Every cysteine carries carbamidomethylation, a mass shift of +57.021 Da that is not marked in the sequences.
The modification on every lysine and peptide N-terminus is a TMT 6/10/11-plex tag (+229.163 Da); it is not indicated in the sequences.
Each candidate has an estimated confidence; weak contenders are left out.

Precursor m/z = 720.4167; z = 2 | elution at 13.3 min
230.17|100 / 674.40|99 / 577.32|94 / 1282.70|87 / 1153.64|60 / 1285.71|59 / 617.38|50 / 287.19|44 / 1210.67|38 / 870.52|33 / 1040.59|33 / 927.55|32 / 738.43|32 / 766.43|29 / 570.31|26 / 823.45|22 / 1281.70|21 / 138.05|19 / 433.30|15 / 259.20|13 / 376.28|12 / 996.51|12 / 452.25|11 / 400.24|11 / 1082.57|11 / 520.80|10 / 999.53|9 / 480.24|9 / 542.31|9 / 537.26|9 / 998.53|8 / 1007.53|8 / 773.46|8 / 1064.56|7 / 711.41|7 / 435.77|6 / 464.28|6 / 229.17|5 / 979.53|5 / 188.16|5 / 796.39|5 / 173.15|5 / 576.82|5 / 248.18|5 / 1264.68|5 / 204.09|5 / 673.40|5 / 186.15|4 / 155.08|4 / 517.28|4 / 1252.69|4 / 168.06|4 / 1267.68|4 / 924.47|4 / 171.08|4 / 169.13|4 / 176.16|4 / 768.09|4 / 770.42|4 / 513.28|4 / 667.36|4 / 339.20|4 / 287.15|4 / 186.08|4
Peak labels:
y(1): 376.28
y(2): 433.30
y(4): 617.38
y(5): 674.40
y(7): 870.52
y(7)++: 435.77
y(8): 927.55
y(8)++: 464.28
y(9): 1040.59
y(9)++: 520.80
y(10): 1153.64
y(10)++: 577.32
b(1): 287.19
b(2): 400.24
b(3): 513.28
b(4): 570.31
b(5): 667.36
b(6): 766.43
b(7): 823.45
b(9): 1007.53
b(10): 1064.56
a(1): 259.20
a(4): 542.31
a(6): 738.43
prec-H2O++: 711.41
internal GP: 155.08
internal P(ox)G: 171.08
internal P(ox)P(ox)GPV: 480.24
internal P(ox)P(ox)GPVG: 537.26
tag ion: 230.17
What it could be:
1) GP(ox)P(ox)GPVGPSGK | 90%
PTMs: oxidation on P2 and oxidation on P3
Monoisotopic mass: 1438.8186 Da
Mass error: +0.2 ppm
Explained intensity: 67%
Cleavages seen: 9 of 10
Neutral mass: 1438.819 Da

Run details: This sample is of Homo sapiens origin. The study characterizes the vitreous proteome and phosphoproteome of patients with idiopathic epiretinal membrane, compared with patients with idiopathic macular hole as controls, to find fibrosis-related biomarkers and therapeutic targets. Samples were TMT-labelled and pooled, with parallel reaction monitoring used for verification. Sample conditions: material: vitreous humor. Protein cleavage by trypsin. Fragmentation by HCD; spectra measured on Orbitrap Exploris 480.